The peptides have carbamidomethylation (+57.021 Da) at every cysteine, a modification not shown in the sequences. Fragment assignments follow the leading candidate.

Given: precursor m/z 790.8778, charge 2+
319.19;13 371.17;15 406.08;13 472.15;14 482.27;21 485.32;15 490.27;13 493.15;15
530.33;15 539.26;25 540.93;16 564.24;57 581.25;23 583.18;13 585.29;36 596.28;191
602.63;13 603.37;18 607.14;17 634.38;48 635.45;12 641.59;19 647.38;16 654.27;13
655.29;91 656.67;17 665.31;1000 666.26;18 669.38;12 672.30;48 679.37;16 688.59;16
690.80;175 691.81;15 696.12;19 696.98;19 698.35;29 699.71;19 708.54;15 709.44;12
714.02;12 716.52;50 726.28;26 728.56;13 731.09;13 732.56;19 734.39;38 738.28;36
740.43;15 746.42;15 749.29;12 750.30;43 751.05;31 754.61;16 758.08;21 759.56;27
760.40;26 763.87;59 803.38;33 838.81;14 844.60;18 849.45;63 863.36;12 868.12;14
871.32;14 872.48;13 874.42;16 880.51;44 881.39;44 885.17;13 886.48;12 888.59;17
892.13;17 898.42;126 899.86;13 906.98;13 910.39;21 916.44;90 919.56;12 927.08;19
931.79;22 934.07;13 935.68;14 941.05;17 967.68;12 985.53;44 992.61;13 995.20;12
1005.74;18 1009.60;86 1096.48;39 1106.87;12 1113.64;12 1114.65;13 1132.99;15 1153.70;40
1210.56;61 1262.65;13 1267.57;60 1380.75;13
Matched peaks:
  482.27 y4
  539.26 y5
  596.28 y6
  634.38 y14(2+)
  665.31 y7
  666.26 y7+i
  690.80 y15(2+)
  734.39 y16(2+)
  803.38 b9
  849.45 y9
  898.42 b10-H2O
  916.44 b10
  985.53 b11
  1009.60 y10
  1096.48 y11
  1210.56 y13
  1267.57 y14
Plausible peptides:
1) ISIGGGSCAIS[Dehydrated]GGYGSR [90%]
Chemical formula: C65H105N21O23S | Theoretical neutral mass: 1579.7413 Da | Mass error: -0.2 ppm | Backbone bonds with an ion: 12 of 16 | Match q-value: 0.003

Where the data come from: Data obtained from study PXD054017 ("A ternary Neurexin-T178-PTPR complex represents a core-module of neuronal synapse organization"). Species in the dataset: Mus musculus and Rattus norvegicus. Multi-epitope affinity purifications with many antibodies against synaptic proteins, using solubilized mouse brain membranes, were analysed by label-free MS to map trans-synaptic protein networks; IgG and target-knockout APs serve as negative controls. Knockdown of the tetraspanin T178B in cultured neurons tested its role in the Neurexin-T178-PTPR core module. Recorded for this sample: material: brain membrane fraction; genotype: HA-NLGN1 knock-in; treatment: affinity purification with anti-HA-NLGN1; method: Orbitrap Elite, CID top10. Proteins were cut into peptides with trypsin. The fragment scans are low resolution (about ±0.5 m/z).